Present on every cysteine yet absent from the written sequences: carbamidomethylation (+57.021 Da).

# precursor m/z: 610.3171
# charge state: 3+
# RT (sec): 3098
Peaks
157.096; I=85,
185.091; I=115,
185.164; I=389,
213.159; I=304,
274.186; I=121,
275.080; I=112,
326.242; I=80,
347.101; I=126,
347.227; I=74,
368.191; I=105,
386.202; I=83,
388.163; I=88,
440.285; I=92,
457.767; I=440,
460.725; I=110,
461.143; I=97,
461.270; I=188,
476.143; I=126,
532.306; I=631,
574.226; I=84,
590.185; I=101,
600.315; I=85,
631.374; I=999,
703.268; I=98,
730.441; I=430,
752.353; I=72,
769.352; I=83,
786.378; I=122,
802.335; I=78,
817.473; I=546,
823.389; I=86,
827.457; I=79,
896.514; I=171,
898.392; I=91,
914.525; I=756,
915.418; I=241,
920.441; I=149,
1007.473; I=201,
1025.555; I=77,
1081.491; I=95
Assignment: IVLNCGEEPSVVANTVK (confident)
Modifications: only the fixed ones | Mass error: -5.8 ppm | Cleavages seen: 12 of 16 | Observed mass: 1827.929 Da | Termini: one end was not made by the enzyme | Residues the ladder does not order: I1-V2, G6-E7, T15-K17
Fragment ions: 631.374 y6, 914.525 y9, 532.306 y5, 817.473 y8, 457.767 y9^2+, 730.441 y7, 185.164 a2, 213.159 b2, 915.418 b8, 461.270 y4, 896.514 y9-H2O, 347.101 CGE internal, 476.143 CGEE internal, 786.378 b7, 185.091 PS internal, 275.080 NC internal, 461.143 NCGE internal, 1081.491 b10-H2O, 440.285 b4, 898.392 b8-NH3, 388.163 LNC internal, 157.096 PS-CO internal, 600.315 b5, 386.202 VANT internal, 769.352 b7-NH3, 326.242 b3, 1025.555 y10-H2O, 347.227 y3, 752.353 y14^2+

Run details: Digestion was done with trypsin. Acquisition: HCD on Orbitrap Fusion Lumos.